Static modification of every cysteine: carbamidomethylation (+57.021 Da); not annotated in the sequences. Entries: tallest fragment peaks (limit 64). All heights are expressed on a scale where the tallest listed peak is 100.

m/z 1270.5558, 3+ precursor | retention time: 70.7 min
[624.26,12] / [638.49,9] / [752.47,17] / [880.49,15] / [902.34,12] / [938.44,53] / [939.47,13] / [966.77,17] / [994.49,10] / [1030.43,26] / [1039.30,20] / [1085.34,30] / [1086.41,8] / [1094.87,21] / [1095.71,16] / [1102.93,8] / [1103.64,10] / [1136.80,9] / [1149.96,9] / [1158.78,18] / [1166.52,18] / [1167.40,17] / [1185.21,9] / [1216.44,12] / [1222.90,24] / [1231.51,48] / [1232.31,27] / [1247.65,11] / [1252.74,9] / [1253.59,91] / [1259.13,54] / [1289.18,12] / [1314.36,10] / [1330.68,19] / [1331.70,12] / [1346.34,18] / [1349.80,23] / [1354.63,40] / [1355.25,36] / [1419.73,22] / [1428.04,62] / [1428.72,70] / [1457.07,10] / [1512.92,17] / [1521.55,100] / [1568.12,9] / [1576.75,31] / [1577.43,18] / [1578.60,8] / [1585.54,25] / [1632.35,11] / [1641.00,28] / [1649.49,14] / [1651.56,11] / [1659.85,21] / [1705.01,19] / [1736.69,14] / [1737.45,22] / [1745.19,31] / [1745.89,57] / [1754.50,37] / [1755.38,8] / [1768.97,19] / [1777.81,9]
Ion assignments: 638.49 (y5), 880.49 (y7), 994.49 (y8), 1166.52 (y10), 1039.30 (y17²⁺), 1102.93 (y18²⁺), 1231.51 (y20²⁺), 1289.18 (y21²⁺), 1354.63 (y22²⁺), 1428.04 (y23²⁺), 1521.55 (y24²⁺), 1585.54 (y25²⁺), 1649.49 (y26²⁺), 1754.50 (b28²⁺), 624.26 (b5-NH3), 938.44 (b7-NH3), 1216.44 (b9-NH3), 1745.19 (b28-H2O²⁺), 939.47 (b7-NH3 isotope)
Peptide: QQQQQQWFMDEQQQQQQHFNATNNQYGDQR (firm, 99%)
Modified residues: none | Monoisotopic mass: 3808.6421 Da | Error: +0.9 ppm | Share of listed intensity explained: 36% | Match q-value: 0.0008 | Source protein: Protein transport protein SEC9 (SEC9, P40357) | Protein positions: 373-402 | Order not shown by the fragments: E11-Q12, Q14-N20, A21-T22, N24-Q25, Y26-D28, Q29-R30

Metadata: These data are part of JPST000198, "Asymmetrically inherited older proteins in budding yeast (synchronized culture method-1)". Organism: Saccharomyces cerevisiae. The sample: material: daughter cells; treatment: alpha-factor synchronization; time: one cell cycle after G1 release; fraction: fraction 5. The digest was prepared with trypsin. The instrument in this experiment was LTQ Orbitrap. Fragment tolerance: 0.5 m/z.